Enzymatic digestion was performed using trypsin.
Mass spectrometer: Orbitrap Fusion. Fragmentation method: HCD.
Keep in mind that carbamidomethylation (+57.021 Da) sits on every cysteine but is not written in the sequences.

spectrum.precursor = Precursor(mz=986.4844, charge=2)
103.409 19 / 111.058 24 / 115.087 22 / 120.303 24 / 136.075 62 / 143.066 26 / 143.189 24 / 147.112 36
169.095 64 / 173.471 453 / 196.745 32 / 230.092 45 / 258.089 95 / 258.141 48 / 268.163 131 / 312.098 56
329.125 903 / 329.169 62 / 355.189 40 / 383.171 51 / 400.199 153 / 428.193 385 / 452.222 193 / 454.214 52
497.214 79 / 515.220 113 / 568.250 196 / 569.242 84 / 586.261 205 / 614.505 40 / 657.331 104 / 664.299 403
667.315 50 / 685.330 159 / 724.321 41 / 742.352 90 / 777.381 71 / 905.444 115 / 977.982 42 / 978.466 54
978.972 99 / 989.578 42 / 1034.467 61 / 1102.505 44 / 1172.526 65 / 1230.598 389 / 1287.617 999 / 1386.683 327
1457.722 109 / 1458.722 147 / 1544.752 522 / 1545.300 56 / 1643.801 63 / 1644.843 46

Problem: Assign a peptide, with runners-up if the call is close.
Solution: CPAVSAVGPVEQLPDYNR, probability 99%

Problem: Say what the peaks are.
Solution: 1287.617 y11, 329.125 b3, 1544.752 y14, 664.299 y5, 1230.598 y10, 428.193 b4, 1386.683 y12, 586.261 b6, 568.250 b6-H2O, 452.222 y3, 685.330 b7, 400.199 a4, 1458.722 y13 13C, 268.163 PAV internal, 905.444 y7, 515.220 b5, 1457.722 y13, 657.331 a7, 258.089 b2, 742.352 b8, 497.214 b5-H2O, 777.381 y6, 169.095 PA internal, 1643.801 y15, 136.075 Imm-Y, 1034.467 y8, 667.315 b7-H2O, 258.141 AVS internal, 230.092 a2

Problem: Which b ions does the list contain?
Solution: b2, b3, b4, b5, b6, b7 and b8.

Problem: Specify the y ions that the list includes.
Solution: y3, y5, y6, y7, y8, y10, y11, y12, y13, y14 and y15.

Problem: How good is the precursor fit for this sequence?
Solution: The calculated value is m/z 986.4833, and the resulting error is +1.1 ppm.

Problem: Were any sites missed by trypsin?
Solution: None were missed.